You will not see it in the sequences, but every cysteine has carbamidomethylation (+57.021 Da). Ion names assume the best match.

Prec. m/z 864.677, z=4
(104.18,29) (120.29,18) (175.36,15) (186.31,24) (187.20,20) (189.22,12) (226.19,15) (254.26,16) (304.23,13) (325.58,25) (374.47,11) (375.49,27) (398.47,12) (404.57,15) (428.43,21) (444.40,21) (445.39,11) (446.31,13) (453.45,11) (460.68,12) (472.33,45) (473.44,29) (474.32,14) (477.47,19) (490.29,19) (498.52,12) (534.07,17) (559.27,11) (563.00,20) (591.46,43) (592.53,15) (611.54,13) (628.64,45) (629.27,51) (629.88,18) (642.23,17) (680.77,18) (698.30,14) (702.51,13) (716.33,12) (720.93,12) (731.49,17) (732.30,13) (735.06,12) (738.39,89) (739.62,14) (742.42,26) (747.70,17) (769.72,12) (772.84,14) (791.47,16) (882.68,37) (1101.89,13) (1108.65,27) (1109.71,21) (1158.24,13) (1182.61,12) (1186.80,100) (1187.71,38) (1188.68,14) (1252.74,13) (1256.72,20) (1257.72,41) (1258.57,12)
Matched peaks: 175.36 = y1 +R; 304.23 = y2 +E; 375.49 = y3 +A; 490.29 = y4 +D; 591.46 = y5 +T; 738.39 = y6 +F; 882.68 = y8 +GS; 477.47 = y9++ +A; 186.31 = b2 +AN; 428.43 = b4 +LE; 747.70 = b7 +AFT; 791.47 = b24+++; 472.33 = y4-H2O; 628.64 = b6-H2O; 104.18 = immonium M; 120.29 = immonium F; 592.53 = y5 iso1
Suggested sequence: ANLEAFTADKDIAITSDKPAAAVGMAGSFTDAER via the M+1 peak (prob. 0.70) / AN[Deamidated]LEAFTADKDIAITSDKPAAAVGMAGSFTDAER (prob. 0.10)
The 1 Da shift has two readings: isotope or deamidation.
Precursor neutral mass: 3454.679 Da (M+1 peak)

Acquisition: Species: Mus musculus. Sample details: material: retina; genotype: RhoP23H/WT heterozygous; health: retinitis pigmentosa model (autosomal dominant). The proteins underwent trypsin digestion. MS2 spectra: HCD, acquired on Orbitrap Fusion Lumos. MS2 resolution: low (0.5 m/z tolerance).